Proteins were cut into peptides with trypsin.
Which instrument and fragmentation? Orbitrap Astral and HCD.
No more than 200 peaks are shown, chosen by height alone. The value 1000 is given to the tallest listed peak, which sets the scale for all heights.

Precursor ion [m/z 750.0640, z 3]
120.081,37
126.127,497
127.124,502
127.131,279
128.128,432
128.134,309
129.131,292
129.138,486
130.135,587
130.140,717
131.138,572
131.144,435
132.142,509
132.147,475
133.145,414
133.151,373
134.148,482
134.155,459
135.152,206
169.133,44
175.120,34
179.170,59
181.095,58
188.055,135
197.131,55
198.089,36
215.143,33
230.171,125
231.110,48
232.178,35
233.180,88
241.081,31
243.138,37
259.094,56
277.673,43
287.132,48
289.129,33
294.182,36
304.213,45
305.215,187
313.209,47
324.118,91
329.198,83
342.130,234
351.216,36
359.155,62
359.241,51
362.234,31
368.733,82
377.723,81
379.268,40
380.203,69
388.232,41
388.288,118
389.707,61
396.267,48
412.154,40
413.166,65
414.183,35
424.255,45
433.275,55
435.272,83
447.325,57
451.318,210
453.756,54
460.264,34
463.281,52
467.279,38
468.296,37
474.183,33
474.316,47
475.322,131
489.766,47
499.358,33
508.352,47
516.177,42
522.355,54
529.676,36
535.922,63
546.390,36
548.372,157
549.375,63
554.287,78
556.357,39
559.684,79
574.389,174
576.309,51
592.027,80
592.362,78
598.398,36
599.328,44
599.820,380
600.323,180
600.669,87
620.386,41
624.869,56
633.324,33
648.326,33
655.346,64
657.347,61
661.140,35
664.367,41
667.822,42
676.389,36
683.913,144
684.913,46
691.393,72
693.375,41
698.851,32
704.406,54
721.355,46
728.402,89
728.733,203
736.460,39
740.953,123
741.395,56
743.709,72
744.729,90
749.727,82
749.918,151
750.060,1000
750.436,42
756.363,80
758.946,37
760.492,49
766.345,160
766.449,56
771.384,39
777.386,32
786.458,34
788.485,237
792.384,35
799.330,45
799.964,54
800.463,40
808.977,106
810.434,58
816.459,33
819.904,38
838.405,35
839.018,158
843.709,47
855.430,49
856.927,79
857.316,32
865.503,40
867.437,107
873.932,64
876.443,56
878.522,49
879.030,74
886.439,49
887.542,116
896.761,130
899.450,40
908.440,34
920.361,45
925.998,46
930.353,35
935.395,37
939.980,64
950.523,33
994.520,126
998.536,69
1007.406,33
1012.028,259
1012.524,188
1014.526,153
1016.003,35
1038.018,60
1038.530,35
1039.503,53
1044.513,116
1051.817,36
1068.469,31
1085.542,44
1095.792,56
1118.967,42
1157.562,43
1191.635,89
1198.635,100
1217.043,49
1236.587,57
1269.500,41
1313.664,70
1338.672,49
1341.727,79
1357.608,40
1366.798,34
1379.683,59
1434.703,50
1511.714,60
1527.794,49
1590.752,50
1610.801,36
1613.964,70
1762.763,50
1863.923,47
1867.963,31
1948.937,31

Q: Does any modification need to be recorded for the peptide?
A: Yes, as follows: a TMTpro tag on the N-terminus, oxidation on M6 and a TMTpro tag on K14.

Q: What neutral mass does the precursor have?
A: 2247.170 Da = 3 × (m/z − 1.00728).

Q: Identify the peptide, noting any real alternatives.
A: [TMTpro]-GLVVDM[Oxidation]DGFEEERK[TMTpro] 0.99

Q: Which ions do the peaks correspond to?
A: 120.081 immonium F, 126.127 reporter, 127.124 reporter, 127.131 reporter, 128.128 reporter, 128.134 reporter, 129.131 reporter, 129.138 reporter, 130.135 reporter, 130.140 reporter, 131.138 reporter, 131.144 reporter, 132.142 reporter, 132.147 reporter, 133.145 reporter, 133.151 reporter, 134.148 reporter, 134.155 reporter, 135.152 reporter, 304.213 y2^2, 305.215 intact tag, 362.234 b1, 368.733 y3^2, 424.255 y4-H2O^2, 447.325 a2, 451.318 y1, 475.322 b2, 546.390 a3, 574.389 b3, 599.820 y7^2, 600.323 y7^2+i, 648.326 y8-H2O^2, 657.347 y8^2, 728.733 prec-CH4SO^3, 736.460 y3, 750.060 prec^3, 760.492 a5, 788.485 b5, 865.503 y4, 899.450 b13^2, 1198.635 y7, 1313.664 y8, 1610.801 y11-CH4SO

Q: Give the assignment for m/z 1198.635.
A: At m/z 1198.635 the ion is y7, which denotes the last 7 residues (GFEEERK), charge 1+.